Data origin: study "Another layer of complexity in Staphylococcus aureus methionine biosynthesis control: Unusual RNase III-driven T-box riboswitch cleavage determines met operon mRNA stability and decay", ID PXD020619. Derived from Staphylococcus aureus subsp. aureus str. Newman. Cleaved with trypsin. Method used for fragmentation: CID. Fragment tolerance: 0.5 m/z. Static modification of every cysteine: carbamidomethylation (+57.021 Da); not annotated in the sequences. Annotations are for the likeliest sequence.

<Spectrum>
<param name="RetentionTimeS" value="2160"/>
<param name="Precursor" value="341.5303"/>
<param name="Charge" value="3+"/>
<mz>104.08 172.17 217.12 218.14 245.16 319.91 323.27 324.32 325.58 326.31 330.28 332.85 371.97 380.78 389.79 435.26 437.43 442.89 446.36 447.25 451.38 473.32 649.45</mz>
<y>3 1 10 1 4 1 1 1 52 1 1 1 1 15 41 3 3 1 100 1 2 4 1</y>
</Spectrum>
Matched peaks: 217.12 -> a2, 245.16 -> b2, 325.58 -> y5++, 380.78 -> y6-H2O++, 389.79 -> y6++, 435.26 -> y3, 437.43 -> y7-H2O++, 446.36 -> y7++, 649.45 -> y5
Best hit: MLETLNR[Label:13C(6)15N(4)]K[Label:13C(6)15N(2)]
Est. probability: 0.98
Molecular formula: C30[13C]12H77N7[15N]6O13S | Calculated mass: 1021.5709 Da | Matched intensity: 91% | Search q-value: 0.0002 | Source protein: Aspartate-semialdehyde dehydrogenase (asd, A0A0H3KGC8) | Taxon: Staphylococcus aureus